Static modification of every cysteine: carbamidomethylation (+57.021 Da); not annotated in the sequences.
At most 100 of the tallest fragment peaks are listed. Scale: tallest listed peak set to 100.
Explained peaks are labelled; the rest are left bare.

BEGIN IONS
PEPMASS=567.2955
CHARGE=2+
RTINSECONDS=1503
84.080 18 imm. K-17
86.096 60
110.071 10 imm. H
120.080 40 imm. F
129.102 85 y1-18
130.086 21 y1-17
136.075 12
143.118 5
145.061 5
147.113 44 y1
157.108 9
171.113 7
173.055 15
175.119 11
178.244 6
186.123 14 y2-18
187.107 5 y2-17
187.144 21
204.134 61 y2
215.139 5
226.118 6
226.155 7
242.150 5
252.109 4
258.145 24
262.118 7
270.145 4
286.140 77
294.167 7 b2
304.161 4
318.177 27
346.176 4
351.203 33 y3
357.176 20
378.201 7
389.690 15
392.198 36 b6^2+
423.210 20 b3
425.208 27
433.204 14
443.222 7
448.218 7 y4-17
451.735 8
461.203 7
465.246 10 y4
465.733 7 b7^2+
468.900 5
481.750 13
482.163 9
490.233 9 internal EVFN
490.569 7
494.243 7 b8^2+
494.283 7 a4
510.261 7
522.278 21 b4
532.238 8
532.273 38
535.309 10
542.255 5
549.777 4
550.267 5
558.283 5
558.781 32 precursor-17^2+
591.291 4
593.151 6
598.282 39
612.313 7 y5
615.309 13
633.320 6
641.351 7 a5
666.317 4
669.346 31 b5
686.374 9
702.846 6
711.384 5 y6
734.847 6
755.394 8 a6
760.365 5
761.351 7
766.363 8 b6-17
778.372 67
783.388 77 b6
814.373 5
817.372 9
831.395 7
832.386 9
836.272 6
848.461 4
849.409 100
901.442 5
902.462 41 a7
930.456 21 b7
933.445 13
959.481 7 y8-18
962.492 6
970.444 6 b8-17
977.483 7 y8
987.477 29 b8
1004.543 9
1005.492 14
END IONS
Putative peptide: RHEVFNFGK (0.99)
PTMs: none
Elemental formula: C52H76N16O13
Calculated mass: 1132.5778 Da
Precursor mass error: -1.2 ppm
Explained intensity: 45%
Bonds covered: 8 of 8
Neutral mass: 1132.576 Da

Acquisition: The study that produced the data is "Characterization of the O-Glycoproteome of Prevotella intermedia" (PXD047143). The biological material was derived from Prevotella intermedia ATCC 25611 = DSM 20706. Sample details: strain: ATCC 25611. Enzyme used for proteolysis: trypsin. The peptides were measured on Orbitrap Fusion Lumos.